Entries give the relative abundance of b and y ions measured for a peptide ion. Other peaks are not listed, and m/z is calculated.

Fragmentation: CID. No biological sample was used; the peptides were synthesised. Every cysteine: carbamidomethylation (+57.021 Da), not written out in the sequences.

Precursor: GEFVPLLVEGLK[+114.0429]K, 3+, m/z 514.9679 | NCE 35
187.071: 70 = b2
334.140: 30 = b3
394.237: 10 = y6²⁺
433.208: 30 = b4
555.848: 150 = y9²⁺
559.356: 30 = y4
605.382: 120 = y10²⁺
678.916: 999 = y11²⁺
688.399: 20 = y5

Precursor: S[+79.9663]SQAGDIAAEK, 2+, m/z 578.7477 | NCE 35
255.038: 70 = b2
266.160: 20 = y5²⁺
276.155: 120 = y2
347.193: 330 = y3
383.096: 100 = b3
418.230: 569 = y4
451.733: 210 = y9²⁺
454.133: 310 = b4
495.249: 20 = y10²⁺
511.155: 90 = b5
531.314: 519 = y5
626.182: 230 = b6
646.341: 220 = y6
703.362: 999 = y7
739.266: 110 = b7
774.399: 589 = y8
810.303: 140 = b8
881.340: 50 = b9
902.458: 120 = y9
1010.383: 180 = b10

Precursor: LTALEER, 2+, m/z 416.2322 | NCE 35
175.119: 10 = y1
215.139: 320 = b2
286.176: 40 = b3
304.162: 60 = y2
309.166: 40 = y5²⁺
359.690: 20 = y6²⁺
399.260: 70 = b4
433.204: 170 = y3
528.303: 30 = b5
546.288: 160 = y4
617.325: 999 = y5
718.373: 100 = y6

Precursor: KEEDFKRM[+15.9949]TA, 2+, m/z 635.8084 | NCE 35
258.145: 77 = b2
494.239: 230 = y4
502.214: 692 = b4
540.761: 615 = b8²⁺
571.761: 999 = y9²⁺
591.285: 307 = b9²⁺
622.334: 154 = y5
769.403: 845 = y6
777.378: 154 = b6
884.429: 77 = y7
933.479: 154 = b7
1013.472: 307 = y8
1142.515: 230 = y9

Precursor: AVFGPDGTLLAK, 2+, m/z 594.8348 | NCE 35
218.150: 20 = y2
318.181: 40 = b3
331.234: 10 = y3
375.203: 80 = b4
407.737: 250 = y8²⁺
436.248: 30 = y9²⁺
509.782: 999 = y10²⁺
545.366: 20 = y5
559.316: 20 = y11²⁺
602.387: 40 = y6
717.414: 40 = y7
814.467: 290 = y8
871.488: 210 = y9
971.520: 20 = b10
1018.557: 120 = y10
1042.557: 20 = b11

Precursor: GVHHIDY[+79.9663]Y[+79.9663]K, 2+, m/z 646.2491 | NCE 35
216.111: 50 = b4²⁺
272.653: 50 = b5²⁺
294.156: 220 = b3
330.167: 10 = b6²⁺
390.142: 110 = y2
431.215: 170 = b4
499.675: 280 = y6²⁺
544.299: 260 = b5
568.204: 999 = y7²⁺
573.196: 110 = b8²⁺
617.738: 140 = y8²⁺
633.172: 390 = y3
659.326: 170 = b6
748.199: 390 = y4
861.283: 480 = y5
902.356: 120 = b7
998.342: 629 = y6
1135.401: 20 = y7
1145.385: 110 = b8

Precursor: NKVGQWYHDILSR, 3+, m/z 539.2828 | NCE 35
262.151: 20 = y2
342.214: 140 = b3
370.706: 130 = y6²⁺
375.235: 50 = y3
399.235: 20 = b4
452.238: 60 = y7²⁺
488.319: 90 = y4
507.251: 80 = b8²⁺
527.294: 100 = b5
545.277: 40 = y8²⁺
564.765: 70 = b9²⁺
603.346: 160 = y5
609.307: 20 = y9²⁺
621.307: 50 = b10²⁺
637.817: 999 = y10²⁺
677.849: 30 = b11²⁺
687.352: 110 = y11²⁺
713.373: 50 = b6
721.365: 20 = b12²⁺
740.405: 120 = y6
751.399: 100 = y12²⁺
876.436: 40 = b7
903.468: 30 = y7
1089.548: 10 = y8

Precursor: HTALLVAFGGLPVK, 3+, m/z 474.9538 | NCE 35
147.113: 30 = y1
246.181: 20 = y2
318.197: 210 = b6²⁺
343.234: 170 = y3
353.716: 749 = b7²⁺
359.218: 360 = y7²⁺
394.737: 240 = y8²⁺
423.235: 20 = b4
427.250: 999 = b8²⁺
444.271: 70 = y9²⁺
455.761: 430 = b9²⁺
456.318: 629 = y4
484.272: 50 = b10²⁺
513.340: 300 = y5
536.319: 160 = b5
540.814: 360 = b11²⁺
557.355: 20 = y11²⁺
570.361: 879 = y6
589.340: 50 = b12²⁺
635.388: 360 = b6
638.874: 210 = b13²⁺
706.425: 500 = b7
717.429: 390 = y7
788.466: 120 = y8
967.536: 20 = b10

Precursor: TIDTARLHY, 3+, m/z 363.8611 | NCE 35
182.081: 10 = y1
215.139: 80 = b2
330.166: 10 = b3
380.709: 30 = y6²⁺
438.222: 999 = y7²⁺
454.751: 10 = b8²⁺
494.764: 130 = y8²⁺

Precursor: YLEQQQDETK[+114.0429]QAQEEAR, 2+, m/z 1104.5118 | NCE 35
375.199: 170 = y3
406.197: 40 = b3
504.241: 310 = y4
534.256: 70 = b4
587.794: 20 = y9²⁺
632.300: 460 = y5
662.314: 110 = b5
703.337: 929 = y6
709.829: 10 = y11²⁺
773.858: 20 = y12²⁺
790.373: 110 = b6
831.396: 999 = y7
837.888: 30 = y13²⁺
901.917: 160 = y14²⁺
905.400: 230 = b7
966.438: 400 = y15²⁺
1017.456: 50 = b16²⁺
1022.980: 70 = y16²⁺
1034.443: 140 = b8
1073.533: 569 = y8
1135.490: 130 = b9
1174.581: 629 = y9
1303.624: 519 = y10
1377.628: 360 = b10
1418.651: 629 = y11
1505.687: 270 = b11
1546.709: 370 = y12
1576.724: 230 = b12
1674.768: 210 = y13
1704.782: 180 = b13
1802.826: 20 = y14
1833.825: 110 = b14
1931.869: 10 = y15
1962.868: 110 = b15

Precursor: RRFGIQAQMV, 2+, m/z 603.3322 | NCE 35
249.127: 135 = y2
313.210: 51 = b2
315.695: 271 = b5²⁺
377.185: 17 = y3
379.725: 169 = b6²⁺
415.243: 999 = b7²⁺
448.222: 17 = y4
460.278: 51 = b3
479.272: 762 = b8²⁺
517.299: 51 = b4
525.282: 34 = y9²⁺
544.793: 931 = b9²⁺
576.281: 51 = y5
630.383: 51 = b5
758.442: 34 = b6
829.479: 34 = b7
893.455: 34 = y8
957.538: 34 = b8
1049.556: 85 = y9

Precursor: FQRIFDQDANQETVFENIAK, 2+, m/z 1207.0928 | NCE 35
432.235: 30 = b3
445.277: 30 = y4
545.319: 20 = b4
574.320: 40 = y5
646.828: 20 = y11²⁺
682.323: 20 = b11²⁺
692.388: 50 = b5
721.388: 130 = y6
746.844: 20 = b12²⁺
803.889: 30 = y14²⁺
807.415: 999 = b6
820.456: 40 = y7
846.902: 30 = b14²⁺
861.402: 30 = y15²⁺
920.437: 40 = b15²⁺
921.504: 140 = y8
935.473: 120 = b7
984.958: 30 = b16²⁺
991.479: 20 = y17²⁺
1041.979: 20 = b17²⁺
1050.500: 579 = b8
1069.529: 40 = y18²⁺
1098.521: 110 = b18²⁺
1121.537: 80 = b9
1133.559: 40 = y19²⁺
1178.605: 150 = y10
1235.580: 60 = b10
1292.648: 60 = y11
1363.639: 460 = b11
1478.712: 50 = y13
1492.682: 180 = b12
1593.729: 70 = b13
1606.771: 440 = y14
1692.798: 240 = b14
1721.798: 40 = y15
1839.866: 100 = b15
1868.866: 20 = y16
1968.909: 100 = b16
1981.950: 10 = y17

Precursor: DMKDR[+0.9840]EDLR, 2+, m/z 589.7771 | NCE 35
175.119: 40 = y1
245.602: 10 = b4²⁺
288.203: 709 = y2
345.182: 10 = y5²⁺
375.170: 30 = b3
388.666: 20 = b6²⁺
403.230: 100 = y3
466.743: 190 = y7²⁺
490.197: 949 = b4
502.721: 20 = b8²⁺
532.273: 999 = y4
647.282: 220 = b5
689.358: 320 = y5
776.324: 190 = b6
804.385: 90 = y6
891.351: 400 = b7
932.480: 10 = y7
1004.435: 40 = b8

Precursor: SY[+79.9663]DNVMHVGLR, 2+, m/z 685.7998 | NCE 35
288.203: 60 = y2
331.069: 130 = b2
345.224: 430 = y3
356.700: 80 = y6²⁺
406.234: 20 = y7²⁺
444.293: 470 = y4
446.096: 250 = b3
463.255: 90 = y8²⁺
464.157: 20 = b7²⁺
513.691: 80 = b8²⁺
520.769: 220 = y9²⁺
542.202: 50 = b9²⁺
560.139: 230 = b4
581.352: 789 = y5
598.744: 140 = b10²⁺
642.284: 440 = y10²⁺
659.207: 609 = b5
712.392: 999 = y6
790.248: 80 = b6
811.461: 200 = y7
925.504: 300 = y8
927.307: 300 = b7
1026.375: 380 = b8
1040.531: 140 = y9
1083.396: 70 = b9
1196.481: 170 = b10